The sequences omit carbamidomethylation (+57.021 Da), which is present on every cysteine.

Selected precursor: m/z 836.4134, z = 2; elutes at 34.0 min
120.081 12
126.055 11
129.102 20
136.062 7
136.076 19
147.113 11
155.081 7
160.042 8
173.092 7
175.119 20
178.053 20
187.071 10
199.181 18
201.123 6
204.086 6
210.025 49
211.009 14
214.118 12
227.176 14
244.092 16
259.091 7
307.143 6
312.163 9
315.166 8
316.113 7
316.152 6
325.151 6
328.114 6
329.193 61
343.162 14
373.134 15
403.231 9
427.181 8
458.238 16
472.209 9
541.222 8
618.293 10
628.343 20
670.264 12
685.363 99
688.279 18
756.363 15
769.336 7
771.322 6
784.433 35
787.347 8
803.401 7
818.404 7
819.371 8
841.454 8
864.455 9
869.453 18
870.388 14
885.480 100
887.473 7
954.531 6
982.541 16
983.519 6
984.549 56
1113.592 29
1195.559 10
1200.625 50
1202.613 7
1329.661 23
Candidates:
* VGGEESEVTVGGLEPGR (prob. 0.99)
Modifications: none
Elemental formula: C69H114N20O28
Calculated monoisotopic mass: 1670.8111 Da
Precursor error: +0.7 ppm
Explained intensity: 66%
From protein: Tenascin-X (TNXB, P22105)
Taxon: Homo sapiens
Measured neutral mass: 1670.812 Da
Order not shown by the fragments: V1-G3, G12-L13, P15-G16
Annotation:
m/z 885.480: y9
m/z 685.363: y7
m/z 329.193: y3
m/z 984.549: y10
m/z 1200.625: y12
m/z 784.433: y8
m/z 1113.592: y11
m/z 1329.661: y13
m/z 129.102: a2
m/z 175.119: y1
m/z 628.343: y6
m/z 688.279: b7
m/z 244.092: int GGE
m/z 458.238: y4
m/z 373.134: int GGEE
m/z 870.388: b9-H2O
m/z 343.162: b4
m/z 670.264: b7-H2O
m/z 214.118: b3
m/z 187.071: int GE
m/z 472.209: b5
m/z 787.347: b8
m/z 315.166: a4
m/z 541.222: b6-H2O
m/z 155.081: int PG
m/z 259.091: int EE
m/z 316.113: int GEE
m/z 769.336: b8-H2O
m/z 316.152: int SEV
m/z 325.151: b4-H2O
m/z 201.123: int VT

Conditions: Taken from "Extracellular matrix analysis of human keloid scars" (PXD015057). The origin of the sample is Homo sapiens. The sample: material: dermis (de-epithelialized skin); extract: 0.5 M sodium chloride (loosely bound ECM fraction). Digestion of the proteins employed trypsin. What were the spectra measured on? Q Exactive.